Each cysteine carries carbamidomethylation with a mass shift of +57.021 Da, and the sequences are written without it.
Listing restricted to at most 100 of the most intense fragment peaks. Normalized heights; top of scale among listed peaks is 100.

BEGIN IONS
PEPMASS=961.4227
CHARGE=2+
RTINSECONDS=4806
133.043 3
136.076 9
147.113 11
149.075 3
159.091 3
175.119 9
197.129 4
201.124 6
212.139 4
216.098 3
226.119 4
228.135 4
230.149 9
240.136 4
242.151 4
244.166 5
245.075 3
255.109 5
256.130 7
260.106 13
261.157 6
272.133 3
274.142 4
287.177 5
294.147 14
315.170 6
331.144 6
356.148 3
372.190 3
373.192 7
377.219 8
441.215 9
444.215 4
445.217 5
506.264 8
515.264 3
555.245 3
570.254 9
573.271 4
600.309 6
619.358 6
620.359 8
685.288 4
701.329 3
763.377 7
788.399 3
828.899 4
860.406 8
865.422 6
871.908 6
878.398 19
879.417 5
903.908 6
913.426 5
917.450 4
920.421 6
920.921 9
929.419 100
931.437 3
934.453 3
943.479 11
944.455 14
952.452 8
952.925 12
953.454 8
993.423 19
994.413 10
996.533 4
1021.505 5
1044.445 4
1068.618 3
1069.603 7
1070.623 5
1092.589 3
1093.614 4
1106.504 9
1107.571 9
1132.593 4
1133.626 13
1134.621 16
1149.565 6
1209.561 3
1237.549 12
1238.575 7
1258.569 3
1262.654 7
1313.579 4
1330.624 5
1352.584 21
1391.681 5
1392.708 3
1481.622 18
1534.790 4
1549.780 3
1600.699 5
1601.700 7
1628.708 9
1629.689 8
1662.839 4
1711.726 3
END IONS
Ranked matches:
  DRSQLYDDLMDEFM[Oxidation]K (confidence 0.99)
Calculated mass: 1920.8234 Da
Precursor error: +3.9 ppm
Share of listed intensity explained: 49%
Backbone bonds with an ion: 12 of 14
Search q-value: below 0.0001
From protein: NAD-dependent malic enzyme, mitochondrial (Me2, Q99KE1)
Protein positions: 226-240
Taxon: Mus musculus
Measured neutral mass: 1920.831 Da
Order not fixed by the main ion series: S3-L5
Interpreted peaks:
m/z 136.08: immonium Y
m/z 147.11: y1
m/z 216.10: int(SQ)
m/z 230.15: y2-CH4SO
m/z 242.15: int(QL)
m/z 245.08: int(DE)
m/z 255.11: b2-NH3
m/z 272.13: b2
m/z 294.15: y2
m/z 377.22: y3-CH4SO
m/z 441.22: y3
m/z 506.26: y4-CH4SO
m/z 570.25: y4
m/z 600.31: b5
m/z 685.29: y5
m/z 763.38: b6
m/z 860.41: b7-H2O
m/z 871.91: y14-CH4SO^2
m/z 878.40: b7
m/z 903.91: y14^2
m/z 929.42: y7
m/z 952.93: p-NH3^2
m/z 993.42: b8
m/z 1044.45: y8
m/z 1106.50: b9
m/z 1209.56: a10
m/z 1237.55: b10
m/z 1352.58: b11
m/z 1481.62: b12
m/z 1600.70: a13
m/z 1601.70: a13 M+1
m/z 1628.71: b13
m/z 1711.73: b14-CH4SO

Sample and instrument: Material from Mus musculus was analysed. Conditions of this sample: strain: C57BL/6; material: jejunum enterocytes. The enzyme used for digestion was trypsin. The spectra were recorded with HCD fragmentation.